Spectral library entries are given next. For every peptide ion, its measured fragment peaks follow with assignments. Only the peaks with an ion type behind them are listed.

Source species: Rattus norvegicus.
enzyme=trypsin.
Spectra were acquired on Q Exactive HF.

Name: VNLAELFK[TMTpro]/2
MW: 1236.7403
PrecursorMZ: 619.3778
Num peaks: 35
120.0807 5 immonium F
157.1335 5 int LA-CO
173.0920 1 int AE-CO
185.1284 12 int LA
186.1237 7 a2
197.0920 13 b2-NH3
200.1393 11 int NL-CO
201.0869 9 int AE
214.1186 100 b2
215.1390 3 int EL-CO
228.1342 16 int NL
243.1339 2 int EL
299.1713 11 int NLA
299.2074 2 a3
305.2144 6 intact tag
309.1917 2 b3-H2O
310.1762 3 b3-NH3
314.1711 17 int LAE
327.2026 35 b3
370.2448 2 a4
381.2133 4 b4-NH3
398.2397 6 b4
427.2538 2 int LAEL
428.2137 12 int NLAE
451.3198 63 y1
499.2862 2 a5
510.2552 2 b5-NH3
527.2822 5 b5
598.3882 99 y2
640.3654 2 b6
711.4724 54 y3
822.5043 9 y4-H2O
840.5146 40 y4
911.5516 30 y5
1024.6359 5 y6
Confidence: 0.99

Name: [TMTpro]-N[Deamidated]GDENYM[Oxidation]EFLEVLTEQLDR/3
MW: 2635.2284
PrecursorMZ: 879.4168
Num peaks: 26
120.0808 58 immonium F
136.0757 63 immonium Y
175.1190 26 y1
305.2145 9 intact tag
420.2410 17 b1
531.2889 15 y4
592.2911 17 b3
660.3317 13 y5
721.3330 24 b4
761.3792 51 y6
835.3754 100 b5
874.4630 57 y7
970.4444 17 a6
973.5321 45 y8
998.4388 94 b6
1084.5621 10 y9-H2O
1102.5750 56 y9
1128.4491 11 b7-NH3
1145.4742 39 b7
1210.5184 13 b8-CH4SO
1215.6591 39 y10
1257.4916 17 b8-NH3
1274.5172 39 b8
1362.7273 18 y11
1421.5846 9 b9
1491.7700 14 y12
Confidence: 0.99